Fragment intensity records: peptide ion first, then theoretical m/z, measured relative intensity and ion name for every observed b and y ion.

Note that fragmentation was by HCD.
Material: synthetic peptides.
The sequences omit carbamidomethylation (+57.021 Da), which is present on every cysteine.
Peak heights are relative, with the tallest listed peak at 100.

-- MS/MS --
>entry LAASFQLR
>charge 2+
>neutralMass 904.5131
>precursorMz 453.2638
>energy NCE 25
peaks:
[175.119]=2 (y1)
[185.128]=44 (b2)
[256.166]=8 (b3)
[282.169]=1 (y4 2+)
[288.203]=2 (y2)
[325.685]=2 (y5 2+)
[343.198]=2 (b4)
[361.203]=4 (y6 2+)
[416.262]=5 (y3)
[563.330]=14 (y4)
[650.362]=32 (y5)
[721.399]=100 (y6)
[792.436]=35 (y7)

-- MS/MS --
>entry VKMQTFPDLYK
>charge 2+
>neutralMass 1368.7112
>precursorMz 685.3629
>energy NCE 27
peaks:
[147.113]=13 (y1)
[228.171]=41 (b2)
[310.176]=15 (y2)
[359.211]=15 (b3)
[423.260]=16 (y3)
[487.270]=4 (b4)
[506.261]=1 (y8 2+)
[538.287]=2 (y4)
[571.781]=5 (y9 2+)
[588.317]=3 (b5)
[635.340]=32 (y5)
[635.829]=52 (y10 2+)
[735.386]=6 (b6)
[782.408]=19 (y6)
[832.439]=1 (b7)
[883.456]=36 (y7)
[947.466]=11 (b8)
[1011.515]=26 (y8)
[1060.550]=11 (b9)
[1142.555]=100 (y9)
[1223.613]=7 (b10)
[1270.650]=2 (y10)

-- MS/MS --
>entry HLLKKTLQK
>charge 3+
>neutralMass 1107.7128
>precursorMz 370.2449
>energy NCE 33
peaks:
[147.113]=22 (y1)
[251.150]=100 (b2)
[275.171]=19 (y2)
[310.716]=10 (b5 2+)
[364.234]=18 (b3)
[388.255]=12 (y3)
[489.303]=31 (y4)
[617.398]=18 (y5)

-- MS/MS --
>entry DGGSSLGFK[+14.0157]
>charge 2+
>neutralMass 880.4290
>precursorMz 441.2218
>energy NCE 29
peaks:
[161.128]=27 (y1)
[173.056]=72 (b2)
[230.077]=35 (b3)
[239.655]=1 (y4 2+)
[283.171]=1 (y5 2+)
[308.197]=18 (y2)
[317.109]=7 (b4)
[326.687]=2 (y6 2+)
[365.218]=100 (y3)
[478.302]=57 (y4)
[565.334]=99 (y5)
[652.366]=66 (y6)
[709.388]=95 (y7)
[766.409]=16 (y8)

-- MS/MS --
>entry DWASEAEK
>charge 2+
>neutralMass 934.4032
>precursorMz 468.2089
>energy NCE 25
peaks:
[147.113]=2 (y1)
[276.155]=1 (y2)
[302.114]=30 (b2)
[347.193]=3 (y3)
[373.151]=4 (b3)
[410.695]=3 (y7 2+)
[476.235]=3 (y4)
[563.267]=25 (y5)
[634.304]=100 (y6)

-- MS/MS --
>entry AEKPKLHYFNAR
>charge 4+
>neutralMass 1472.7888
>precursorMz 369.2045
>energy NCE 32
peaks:
[175.119]=62 (y1)
[201.087]=14 (b2)
[246.156]=55 (y2)
[335.669]=3 (y5 2+)
[360.199]=97 (y3)
[382.545]=8 (y9 3+)
[402.740]=15 (b7 2+)
[404.198]=55 (y6 2+)
[425.244]=5 (y10 3+)
[460.741]=20 (y7 2+)
[484.272]=6 (b8 2+)
[507.267]=100 (y4)
[524.788]=28 (y8 2+)
[573.314]=78 (y9 2+)
[670.331]=83 (y5)
[804.473]=2 (b7)
[807.390]=48 (y6)
[920.474]=35 (y7)
[1048.569]=5 (y8)

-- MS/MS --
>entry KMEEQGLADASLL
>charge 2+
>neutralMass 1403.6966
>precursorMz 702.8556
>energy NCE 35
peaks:
[132.102]=47 (y1)
[245.186]=100 (y2)
[260.143]=11 (b2)
[332.218]=7 (y3)
[352.158]=17 (b6 2+)
[389.185]=24 (b3)
[408.700]=22 (b7 2+)
[444.218]=12 (b8 2+)
[501.732]=21 (b9 2+)
[518.228]=22 (b4)
[537.250]=6 (b10 2+)
[580.766]=5 (b11 2+)
[646.286]=32 (b5)
[703.308]=70 (b6)
[816.392]=100 (b7)
[887.429]=67 (b8)
[1002.456]=86 (b9)
[1073.493]=27 (b10)
[1160.525]=55 (b11)
[1273.609]=6 (b12)

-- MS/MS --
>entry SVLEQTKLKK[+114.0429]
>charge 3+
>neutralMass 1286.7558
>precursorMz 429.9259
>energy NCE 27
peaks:
[187.108]=12 (b2)
[389.251]=3 (y2)
[430.272]=6 (y6 2+)
[494.793]=15 (y7 2+)
[502.335]=4 (y3)
[551.335]=100 (y8 2+)
[600.869]=3 (y9 2+)
[630.430]=3 (y4)
[731.477]=7 (y5)
[859.536]=7 (y6)
[988.579]=2 (y7)

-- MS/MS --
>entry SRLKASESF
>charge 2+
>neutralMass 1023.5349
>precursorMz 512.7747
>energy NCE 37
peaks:
[166.086]=100 (y1)
[244.140]=13 (b2)
[253.118]=71 (y2)
[278.682]=4 (b5 2+)
[322.198]=12 (b6 2+)
[357.224]=15 (b3)
[386.719]=11 (b7 2+)
[430.235]=22 (b8 2+)
[485.319]=29 (b4)
[556.357]=25 (b5)
[643.389]=22 (b6)
[772.431]=60 (b7)
[859.463]=10 (b8)

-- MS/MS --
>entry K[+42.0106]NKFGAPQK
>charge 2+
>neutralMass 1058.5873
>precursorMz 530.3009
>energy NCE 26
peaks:
[147.113]=48 (y1)
[275.171]=10 (y2)
[285.156]=60 (b2)
[344.692]=2 (b6 2+)
[372.224]=100 (y3)
[388.227]=3 (y7 2+)
[393.219]=13 (b7 2+)
[413.251]=17 (b3)
[443.261]=15 (y4)
[445.248]=5 (y8 2+)
[457.248]=17 (b8 2+)
[500.283]=39 (y5)
[560.319]=26 (b4)
[617.341]=4 (b5)
[647.351]=62 (y6)
[688.378]=98 (b6)
[775.446]=60 (y7)
[785.430]=9 (b7)
[889.489]=23 (y8)
[913.489]=40 (b8)